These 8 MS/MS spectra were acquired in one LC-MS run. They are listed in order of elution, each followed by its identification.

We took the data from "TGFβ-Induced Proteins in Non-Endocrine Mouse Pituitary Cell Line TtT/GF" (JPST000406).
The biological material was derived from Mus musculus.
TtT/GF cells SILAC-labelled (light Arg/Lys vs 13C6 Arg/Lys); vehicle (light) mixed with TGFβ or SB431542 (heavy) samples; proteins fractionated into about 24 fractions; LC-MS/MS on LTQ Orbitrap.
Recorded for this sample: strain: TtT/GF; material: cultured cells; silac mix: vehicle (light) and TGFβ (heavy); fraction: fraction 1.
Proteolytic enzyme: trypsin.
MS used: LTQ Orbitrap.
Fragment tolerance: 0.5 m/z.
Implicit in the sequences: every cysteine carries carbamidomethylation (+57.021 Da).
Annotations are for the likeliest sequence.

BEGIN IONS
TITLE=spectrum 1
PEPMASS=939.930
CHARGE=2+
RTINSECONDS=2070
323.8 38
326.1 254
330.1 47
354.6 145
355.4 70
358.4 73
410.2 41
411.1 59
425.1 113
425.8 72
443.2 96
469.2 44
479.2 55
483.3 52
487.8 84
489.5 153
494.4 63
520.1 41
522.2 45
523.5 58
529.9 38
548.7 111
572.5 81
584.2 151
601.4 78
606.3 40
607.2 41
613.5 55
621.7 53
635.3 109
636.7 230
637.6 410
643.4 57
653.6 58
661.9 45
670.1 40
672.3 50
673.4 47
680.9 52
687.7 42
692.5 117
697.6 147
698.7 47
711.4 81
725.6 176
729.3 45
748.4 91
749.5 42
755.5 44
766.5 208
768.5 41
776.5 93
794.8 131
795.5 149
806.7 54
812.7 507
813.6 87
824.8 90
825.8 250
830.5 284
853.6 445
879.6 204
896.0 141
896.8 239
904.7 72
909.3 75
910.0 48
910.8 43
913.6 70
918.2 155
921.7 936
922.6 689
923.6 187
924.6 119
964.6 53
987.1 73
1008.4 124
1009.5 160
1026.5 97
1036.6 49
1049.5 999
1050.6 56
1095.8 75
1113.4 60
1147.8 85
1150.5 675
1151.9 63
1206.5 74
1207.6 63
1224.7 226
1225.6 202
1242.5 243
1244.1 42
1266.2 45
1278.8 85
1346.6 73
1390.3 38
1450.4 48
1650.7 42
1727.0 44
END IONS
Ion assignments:
  637.6 y5
  766.5 y6
  853.6 y7
  1049.5 y9
  1150.5 y10
  1278.8 y11
  358.4 b3
  601.4 b5
  729.3 b6
  830.5 b7
  1026.5 b9
  1242.5 b11
  1727.0 b15
  523.5 y4-NH3
  748.4 y6-H2O
  584.2 b5-NH3
  711.4 b6-H2O
  812.7 b7-H2O
  1009.5 b9-NH3
  1224.7 b11-H2O
  1050.6 y9 M+1
  1225.6 b11-H2O M+1
Peptide candidates:
1. EVENEQTPVSEPEEEK[Label:13C(6)]: 0.99
Elemental formula: C71[13C]6H121N19O35
Matched intensity: 39%
Bond coverage: 8 of 15
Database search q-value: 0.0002
Residues whose order the peaks leave open: E1-E3, N4-E5, P8-V9, P12-E15

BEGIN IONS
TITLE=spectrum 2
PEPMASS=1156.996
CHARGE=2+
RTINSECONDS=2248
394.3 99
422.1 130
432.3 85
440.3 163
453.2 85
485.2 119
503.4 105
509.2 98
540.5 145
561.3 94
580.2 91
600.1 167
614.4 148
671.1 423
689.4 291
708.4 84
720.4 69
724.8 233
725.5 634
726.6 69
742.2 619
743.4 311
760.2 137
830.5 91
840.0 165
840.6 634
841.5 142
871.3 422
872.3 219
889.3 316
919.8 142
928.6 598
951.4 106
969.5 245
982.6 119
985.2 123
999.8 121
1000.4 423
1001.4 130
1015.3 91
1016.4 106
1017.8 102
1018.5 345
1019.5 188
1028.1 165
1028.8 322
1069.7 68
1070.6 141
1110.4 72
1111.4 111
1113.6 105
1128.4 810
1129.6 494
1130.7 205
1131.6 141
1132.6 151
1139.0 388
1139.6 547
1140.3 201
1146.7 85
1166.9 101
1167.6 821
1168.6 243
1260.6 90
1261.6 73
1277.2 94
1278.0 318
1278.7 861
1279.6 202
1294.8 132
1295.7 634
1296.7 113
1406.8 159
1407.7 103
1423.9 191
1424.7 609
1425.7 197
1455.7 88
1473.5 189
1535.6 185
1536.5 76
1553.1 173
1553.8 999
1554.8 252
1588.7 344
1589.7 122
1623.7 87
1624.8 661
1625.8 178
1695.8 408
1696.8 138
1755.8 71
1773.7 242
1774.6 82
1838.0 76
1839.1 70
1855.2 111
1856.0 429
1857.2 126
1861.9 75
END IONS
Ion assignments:
  453.2 y4
  540.5 y5
  725.5 y7
  840.6 y8
  969.5 y9
  1070.6 y10
  1167.6 y11
  1295.7 y12
  1424.7 y13
  1553.8 y14
  1624.8 y15
  1695.8 y16
  1856.0 y17
  928.6 y17++
  985.2 y18++
  1028.8 y19++
  689.4 b6
  1018.5 b9
  1588.7 b14
  1773.7 b16
  1838.0 y17-H2O
  440.3 b4-H2O
  1000.4 b9-H2O
  1455.7 b13-H2O
  1755.8 b16-H2O
  726.6 y7 M+1
  841.5 y8 M+1
  1019.5 b9 M+1
  1168.6 y11 M+1
  1296.7 y12 M+1
  1425.7 y13 M+1
  1554.8 y14 M+1
  1589.7 b14 M+1
  1625.8 y15 M+1
  1696.8 y16 M+1
  1774.6 b16 M+1
  1839.1 y17-H2O M+1
  1857.2 y17 M+1
Peptide candidates:
1. EQSICAAEEQPTEDGQSDANK[Label:13C(6)]: 0.99
Elemental formula: C84[13C]6H143N27O42S
Matched intensity: 49%
Bond coverage: 15 of 20
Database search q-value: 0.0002
Residues whose order the peaks leave open: E1-Q2, G15-Q16, D18-K21

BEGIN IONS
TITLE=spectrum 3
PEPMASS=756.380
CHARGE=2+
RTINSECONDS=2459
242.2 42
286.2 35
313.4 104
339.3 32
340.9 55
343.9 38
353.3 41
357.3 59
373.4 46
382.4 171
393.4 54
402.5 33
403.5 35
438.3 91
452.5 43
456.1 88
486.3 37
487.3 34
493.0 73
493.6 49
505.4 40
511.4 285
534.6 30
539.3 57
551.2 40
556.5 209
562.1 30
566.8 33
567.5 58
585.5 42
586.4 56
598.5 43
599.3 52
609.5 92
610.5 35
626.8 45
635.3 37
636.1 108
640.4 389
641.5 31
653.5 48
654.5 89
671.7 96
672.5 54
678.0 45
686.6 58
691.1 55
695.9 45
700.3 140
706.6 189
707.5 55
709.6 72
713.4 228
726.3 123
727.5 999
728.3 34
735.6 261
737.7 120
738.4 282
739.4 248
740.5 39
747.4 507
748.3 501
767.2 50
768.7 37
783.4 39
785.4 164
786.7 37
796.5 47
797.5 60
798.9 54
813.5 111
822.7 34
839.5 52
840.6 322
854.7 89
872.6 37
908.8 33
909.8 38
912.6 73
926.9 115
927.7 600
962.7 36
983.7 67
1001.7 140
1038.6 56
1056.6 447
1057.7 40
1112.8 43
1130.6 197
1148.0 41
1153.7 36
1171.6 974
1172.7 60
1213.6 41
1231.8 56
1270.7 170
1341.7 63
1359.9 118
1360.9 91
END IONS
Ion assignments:
  382.4 y3
  511.4 y4
  640.4 y5
  727.5 y6
  840.6 y7
  927.7 y8
  1056.6 y9
  1171.6 y10
  586.4 y10++
  1270.7 y11
  636.1 y11++
  671.7 y12++
  700.3 y13++
  242.2 b3
  585.5 b6
  785.4 b8
  872.6 b9
  1001.7 b10
  1130.6 b11
  1231.8 b12
  1359.9 b13
  709.6 y6-H2O
  822.7 y7-H2O
  1038.6 y9-H2O
  1153.7 y10-H2O
  438.3 b5-H2O
  567.5 b6-H2O
  654.5 b7-H2O
  983.7 b10-H2O
  1213.6 b12-H2O
  313.4 a4
  747.4 precursor-H2O++
  641.5 y5 M+1
  728.3 y6 M+1
  1057.7 y9 M+1
  1172.7 y10 M+1
  1360.9 b13 M+1
Peptide candidates:
1. LGAVDESLSEETQK[Label:13C(6)]: 0.99
Elemental formula: C56[13C]6H104N16O27
Matched intensity: 59%
Bond coverage: 13 of 13
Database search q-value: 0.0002
Residues whose order the peaks leave open: none

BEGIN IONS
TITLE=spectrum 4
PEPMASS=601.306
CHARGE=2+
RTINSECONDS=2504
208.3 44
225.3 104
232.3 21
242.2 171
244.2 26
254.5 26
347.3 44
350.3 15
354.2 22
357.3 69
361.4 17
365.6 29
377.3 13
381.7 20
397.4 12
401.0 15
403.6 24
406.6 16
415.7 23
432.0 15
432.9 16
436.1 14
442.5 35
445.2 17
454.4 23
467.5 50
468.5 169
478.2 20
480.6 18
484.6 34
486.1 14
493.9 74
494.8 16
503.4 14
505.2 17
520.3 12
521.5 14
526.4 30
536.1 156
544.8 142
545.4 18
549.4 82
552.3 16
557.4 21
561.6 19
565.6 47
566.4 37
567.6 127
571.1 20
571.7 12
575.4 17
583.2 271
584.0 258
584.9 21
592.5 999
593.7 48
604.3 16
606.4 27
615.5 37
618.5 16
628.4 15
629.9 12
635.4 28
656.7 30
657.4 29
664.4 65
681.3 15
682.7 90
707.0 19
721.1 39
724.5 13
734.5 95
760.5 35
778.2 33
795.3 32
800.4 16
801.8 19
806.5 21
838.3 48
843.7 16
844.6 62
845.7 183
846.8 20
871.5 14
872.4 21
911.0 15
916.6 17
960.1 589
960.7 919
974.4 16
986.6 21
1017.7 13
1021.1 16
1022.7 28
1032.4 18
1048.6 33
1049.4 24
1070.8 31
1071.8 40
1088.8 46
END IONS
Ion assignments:
  468.5 y4
  567.6 y5
  682.7 y6
  845.7 y7
  960.7 y8
  1088.8 y9
  544.8 y9++
  242.2 b2
  357.3 b3
  635.4 b5
  734.5 b6
  1070.8 y9-H2O
  536.1 y9-H2O++
  225.3 b2-NH3
  592.5 precursor-H2O++
  846.8 y7 M+1
Peptide candidates:
1. IQDYDVSLDK[Label:13C(6)]: 0.99
Elemental formula: C46[13C]6H82N12O20
Matched intensity: 51%
Bond coverage: 6 of 9
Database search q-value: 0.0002
Residues whose order the peaks leave open: S7-K10

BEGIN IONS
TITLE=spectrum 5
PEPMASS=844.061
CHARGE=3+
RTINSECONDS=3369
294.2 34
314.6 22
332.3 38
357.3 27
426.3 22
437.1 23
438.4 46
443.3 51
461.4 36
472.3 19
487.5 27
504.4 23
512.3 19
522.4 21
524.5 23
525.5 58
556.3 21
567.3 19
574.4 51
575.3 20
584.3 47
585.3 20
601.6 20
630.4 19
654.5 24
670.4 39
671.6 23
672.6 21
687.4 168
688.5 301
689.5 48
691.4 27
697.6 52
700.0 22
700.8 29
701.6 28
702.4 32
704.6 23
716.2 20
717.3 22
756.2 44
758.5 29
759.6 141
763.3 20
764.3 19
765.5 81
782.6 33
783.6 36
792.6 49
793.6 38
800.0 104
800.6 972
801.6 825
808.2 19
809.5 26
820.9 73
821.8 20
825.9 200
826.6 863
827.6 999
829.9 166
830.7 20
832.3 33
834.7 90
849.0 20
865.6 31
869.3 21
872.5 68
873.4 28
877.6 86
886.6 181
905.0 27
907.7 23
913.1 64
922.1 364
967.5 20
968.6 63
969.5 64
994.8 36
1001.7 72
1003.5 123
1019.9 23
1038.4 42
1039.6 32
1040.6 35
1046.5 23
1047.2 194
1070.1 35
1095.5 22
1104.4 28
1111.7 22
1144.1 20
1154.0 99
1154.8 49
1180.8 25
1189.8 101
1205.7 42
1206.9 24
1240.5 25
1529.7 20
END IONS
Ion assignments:
  438.4 y4
  525.5 y5
  688.5 y6
  759.6 y7
  872.5 y8
  1001.7 y9
  783.6 y14++
  1070.1 y19++
  1529.7 b13
  765.5 b13++
  829.9 b14++
  886.6 b15++
  922.1 b16++
  1003.5 b17++
  1047.2 b18++
  1154.0 b20++
  1189.8 b21++
  670.4 y6-H2O
  800.0 y21-H2O+++
  877.6 b15-H2O++
  689.5 y6 M+1
  873.4 y8 M+1
Peptide candidates:
1. DEFTNTCPSDK[Label:13C(6)]EVEIAYSDVAK[Label:13C(6)]: 0.99
Elemental formula: C95[13C]12H164N26O42S
Matched intensity: 28%
Bond coverage: 10 of 21
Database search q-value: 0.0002
Residues whose order the peaks leave open: D1-F3, T4-P8, S9-V13, D19-V20

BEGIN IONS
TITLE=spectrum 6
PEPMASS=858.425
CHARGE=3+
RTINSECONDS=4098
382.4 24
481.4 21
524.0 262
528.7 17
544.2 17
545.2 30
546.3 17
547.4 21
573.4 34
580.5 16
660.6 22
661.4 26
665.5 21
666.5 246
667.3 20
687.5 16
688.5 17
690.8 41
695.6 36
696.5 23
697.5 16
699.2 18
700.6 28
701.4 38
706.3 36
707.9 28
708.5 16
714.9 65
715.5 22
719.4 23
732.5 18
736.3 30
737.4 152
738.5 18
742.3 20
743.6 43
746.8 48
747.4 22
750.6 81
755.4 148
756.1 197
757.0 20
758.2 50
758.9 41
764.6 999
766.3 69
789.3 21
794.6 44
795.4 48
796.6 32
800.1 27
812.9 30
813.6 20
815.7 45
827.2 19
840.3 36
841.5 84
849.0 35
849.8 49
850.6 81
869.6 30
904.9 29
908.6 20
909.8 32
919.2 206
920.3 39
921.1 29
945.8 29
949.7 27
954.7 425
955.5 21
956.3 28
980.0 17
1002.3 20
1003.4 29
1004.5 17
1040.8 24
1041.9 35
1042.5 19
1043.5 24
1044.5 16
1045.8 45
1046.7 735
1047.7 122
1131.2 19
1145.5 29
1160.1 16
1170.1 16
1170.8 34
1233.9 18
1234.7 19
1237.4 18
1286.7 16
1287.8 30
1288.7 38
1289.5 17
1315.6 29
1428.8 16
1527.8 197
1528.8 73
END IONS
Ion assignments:
  666.5 y6
  737.4 y7
  850.6 y8
  949.7 y9
  1046.7 y10
  524.0 y10++
  573.4 y11++
  1315.6 b11
  714.9 b12++
  1527.8 b13
  764.6 b13++
  919.2 b16++
  954.7 b17++
  755.4 b13-H2O++
  667.3 y6 M+1
  738.5 y7 M+1
  1047.7 y10 M+1
  1528.8 b13 M+1
Peptide candidates:
1. FNDEHIPDSPYLVPVIAPSDDAR[Label:13C(6)]: 0.90
Elemental formula: C109[13C]6H171N29O38
Matched intensity: 60%
Bond coverage: 7 of 22
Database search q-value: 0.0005
Residues whose order the peaks leave open: F1-Y11, P18-R23

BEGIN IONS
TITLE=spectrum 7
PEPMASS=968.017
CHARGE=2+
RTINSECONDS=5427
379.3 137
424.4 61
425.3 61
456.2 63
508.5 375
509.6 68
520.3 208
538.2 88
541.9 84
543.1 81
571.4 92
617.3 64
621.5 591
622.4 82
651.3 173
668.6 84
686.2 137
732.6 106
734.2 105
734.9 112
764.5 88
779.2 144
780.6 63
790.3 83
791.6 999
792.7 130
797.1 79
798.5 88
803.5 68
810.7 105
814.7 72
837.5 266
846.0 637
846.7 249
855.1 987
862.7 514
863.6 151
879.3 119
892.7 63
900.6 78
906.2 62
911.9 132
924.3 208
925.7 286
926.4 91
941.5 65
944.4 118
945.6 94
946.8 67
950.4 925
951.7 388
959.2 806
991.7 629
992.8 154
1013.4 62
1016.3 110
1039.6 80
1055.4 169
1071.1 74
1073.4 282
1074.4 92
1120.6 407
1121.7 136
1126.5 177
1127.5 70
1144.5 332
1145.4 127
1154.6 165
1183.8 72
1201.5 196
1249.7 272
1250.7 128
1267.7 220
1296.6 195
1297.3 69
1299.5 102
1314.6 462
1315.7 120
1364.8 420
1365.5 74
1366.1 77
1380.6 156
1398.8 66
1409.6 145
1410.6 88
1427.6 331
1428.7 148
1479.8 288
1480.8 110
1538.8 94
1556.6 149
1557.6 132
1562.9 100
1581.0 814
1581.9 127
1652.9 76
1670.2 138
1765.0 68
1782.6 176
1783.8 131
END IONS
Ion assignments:
  379.3 y3
  508.5 y4
  621.5 y5
  791.6 y7
  862.7 y8
  991.7 y9
  1120.6 y10
  1249.7 y11
  1364.8 y12
  1479.8 y13
  1581.0 y14
  855.1 y15++
  911.9 y16++
  456.2 b4
  571.4 b5
  686.2 b6
  944.4 b8
  1073.4 b9
  1144.5 b10
  1201.5 b11
  1314.6 b12
  1427.6 b13
  1556.6 b14
  1562.9 y14-H2O
  798.5 b7-NH3
  926.4 b8-H2O
  1055.4 b9-H2O
  1126.5 b10-H2O
  1296.6 b12-H2O
  1409.6 b13-H2O
  1538.8 b14-H2O
  1652.9 b15-NH3
  1765.0 b16-H2O
  959.2 precursor-H2O++
  509.6 y4 M+1
  622.4 y5 M+1
  792.7 y7 M+1
  863.6 y8 M+1
  992.8 y9 M+1
  1074.4 b9 M+1
  1121.7 y10 M+1
  1145.4 b10 M+1
  1250.7 y11 M+1
  1315.7 b12 M+1
  1410.6 b13-H2O M+1
  1428.7 b13 M+1
  1480.8 y13 M+1
  1557.6 b14 M+1
  1581.9 y14 M+1
Peptide candidates:
1. LLQTDDEEEAGLLELLK[Label:13C(6)]: 0.99
Elemental formula: C78[13C]6H141N19O32
Matched intensity: 63%
Bond coverage: 14 of 16
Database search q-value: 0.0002
Residues whose order the peaks leave open: L15-K17

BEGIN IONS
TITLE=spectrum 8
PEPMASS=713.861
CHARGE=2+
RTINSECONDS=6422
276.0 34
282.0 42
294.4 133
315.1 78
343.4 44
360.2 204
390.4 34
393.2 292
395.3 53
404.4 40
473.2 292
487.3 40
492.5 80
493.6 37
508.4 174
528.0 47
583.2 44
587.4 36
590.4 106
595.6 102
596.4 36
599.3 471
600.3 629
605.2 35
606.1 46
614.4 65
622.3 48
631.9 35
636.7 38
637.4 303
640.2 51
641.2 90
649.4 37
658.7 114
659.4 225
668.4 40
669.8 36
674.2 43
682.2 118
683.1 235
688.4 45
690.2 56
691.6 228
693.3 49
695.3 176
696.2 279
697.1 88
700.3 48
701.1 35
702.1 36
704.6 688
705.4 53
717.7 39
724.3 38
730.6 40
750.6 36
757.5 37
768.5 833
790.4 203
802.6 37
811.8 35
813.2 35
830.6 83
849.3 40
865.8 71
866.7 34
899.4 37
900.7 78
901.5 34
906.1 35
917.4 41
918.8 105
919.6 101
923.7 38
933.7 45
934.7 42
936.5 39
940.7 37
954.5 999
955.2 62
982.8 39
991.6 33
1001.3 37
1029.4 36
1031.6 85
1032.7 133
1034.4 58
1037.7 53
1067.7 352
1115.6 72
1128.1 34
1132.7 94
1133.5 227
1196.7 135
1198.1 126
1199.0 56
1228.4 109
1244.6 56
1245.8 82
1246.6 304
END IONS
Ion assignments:
  294.4 y2
  393.2 y3
  508.4 y4
  637.4 y5
  768.5 y6
  954.5 y7
  1067.7 y8
  600.3 y9++
  360.2 b3
  473.2 b4
  659.4 b5
  790.4 b6
  1034.4 b8
  1133.5 b9
  1246.6 b10
  936.5 y7-H2O
  1115.6 b9-H2O
  704.6 precursor-H2O++
Peptide candidates:
1. DLMLWMEDVIR[Label:13C(6)]: 0.99
Elemental formula: C57[13C]6H101N15O18S2
Matched intensity: 51%
Bond coverage: 9 of 10
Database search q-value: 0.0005
Residues whose order the peaks leave open: D1-L2